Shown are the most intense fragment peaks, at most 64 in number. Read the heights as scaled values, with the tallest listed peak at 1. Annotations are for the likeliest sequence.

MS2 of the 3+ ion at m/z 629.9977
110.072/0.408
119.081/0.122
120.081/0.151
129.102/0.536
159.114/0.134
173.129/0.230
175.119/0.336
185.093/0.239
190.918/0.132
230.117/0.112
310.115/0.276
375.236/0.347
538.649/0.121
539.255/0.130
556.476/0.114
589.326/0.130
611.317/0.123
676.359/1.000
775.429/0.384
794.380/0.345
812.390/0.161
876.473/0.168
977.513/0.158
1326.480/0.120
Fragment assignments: 175.119 = y1; 375.236 = y3; 589.326 = y5; 676.359 = y6; 775.429 = y7; 876.473 = y8; 977.513 = y9; 230.117 = b2; 539.255 = b5; 812.390 = b8; 794.380 = b8-H2O; 110.072 = immonium H
Shortlist:
1) TQAHTATTVTTVSVDSLR | 99%
Mods: none | Elemental formula: C78H134N24O30 | Calculated monoisotopic mass: 1886.9698 Da | Error: +0.8 ppm | Bonds covered: 10 of 17 | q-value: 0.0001 | Source protein: Biotin synthase (bioB, Q0KF86) | Location: 2-19 | Organism: Cupriavidus necator | Order not fixed by the main ion series: T1-Q2, A3-T5, A6-T8, V14-D15, S16-L17

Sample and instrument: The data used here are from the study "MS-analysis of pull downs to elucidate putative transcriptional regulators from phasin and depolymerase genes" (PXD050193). The specimen is from Cupriavidus necator H16. Sample conditions: strain: Re2058/pCB113 (derived from H16); material: promoter pull-down eluate from crude protein extract; medium: mineral salts medium with canola oil and urea; treatment: promoter DNA pull-down. The enzyme used for digestion was trypsin. Acquisition was done on Q Exactive HF. The peak lists were processed by MaxQuant, which moves fragments of known charge to their 1+ m/z.